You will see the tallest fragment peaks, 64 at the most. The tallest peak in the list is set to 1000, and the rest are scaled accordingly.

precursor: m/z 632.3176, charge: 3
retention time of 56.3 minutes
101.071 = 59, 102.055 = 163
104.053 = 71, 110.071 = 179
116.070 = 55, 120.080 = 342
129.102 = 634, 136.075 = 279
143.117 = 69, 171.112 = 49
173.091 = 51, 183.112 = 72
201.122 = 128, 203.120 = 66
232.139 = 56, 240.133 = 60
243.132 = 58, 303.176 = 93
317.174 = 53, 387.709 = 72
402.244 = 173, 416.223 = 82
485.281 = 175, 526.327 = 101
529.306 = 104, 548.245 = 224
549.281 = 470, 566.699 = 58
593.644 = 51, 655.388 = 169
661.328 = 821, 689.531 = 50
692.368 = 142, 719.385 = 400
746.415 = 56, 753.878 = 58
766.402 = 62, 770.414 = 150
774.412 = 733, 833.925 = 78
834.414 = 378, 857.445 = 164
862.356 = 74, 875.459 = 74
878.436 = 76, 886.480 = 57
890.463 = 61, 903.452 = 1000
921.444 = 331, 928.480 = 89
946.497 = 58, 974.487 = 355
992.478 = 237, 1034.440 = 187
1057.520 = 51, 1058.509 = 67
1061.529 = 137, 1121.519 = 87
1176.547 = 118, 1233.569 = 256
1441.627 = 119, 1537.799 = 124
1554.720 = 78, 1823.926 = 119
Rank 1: RFDEILEASDGIM[Oxidation]VARG [almost certain]
Elemental formula: C80H131N23O28S | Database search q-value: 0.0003 | Order not fixed by the main ion series: R1-E4, R16-G17
Peak annotations:
m/z 102.055: immonium E
m/z 104.053: immonium M
m/z 120.080: immonium F
m/z 143.117: int GI-CO
m/z 171.112: int GI
m/z 232.139: y2
m/z 243.132: int EI
m/z 303.176: y3
m/z 387.709: b6(2+)
m/z 402.244: y4
m/z 485.281: y5-CH4SO
m/z 548.245: b4
m/z 549.281: y5
m/z 655.388: y7-CH4SO
m/z 661.328: b5
m/z 719.385: y7
m/z 746.415: a6
m/z 770.414: y8-CH4SO
m/z 774.412: b6
m/z 834.414: y8
m/z 857.445: y9-CH4SO
m/z 875.459: a7
m/z 903.452: b7
m/z 921.444: y9
m/z 928.480: y10-CH4SO
m/z 946.497: a8
m/z 974.487: b8
m/z 992.478: y10
m/z 1057.520: y11-CH4SO
m/z 1061.529: b9
m/z 1121.519: y11
m/z 1176.547: b10
m/z 1233.569: b11

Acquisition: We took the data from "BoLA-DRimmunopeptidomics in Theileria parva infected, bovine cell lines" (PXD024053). The biological material was derived from Bos taurus. Immunopeptidomics of Theileria parva-infected bovine lymphocyte cell lines with defined BoLA genotypes, to identify parasite peptides presented by BoLA-I and BoLA-DR as candidate T-cell antigens. These runs hold BoLA-DR (ILA-21) eluted peptides from individual cell lines, split into pooled odd and even HPLC fractions. No protease digestion was performed before the peptides were measured.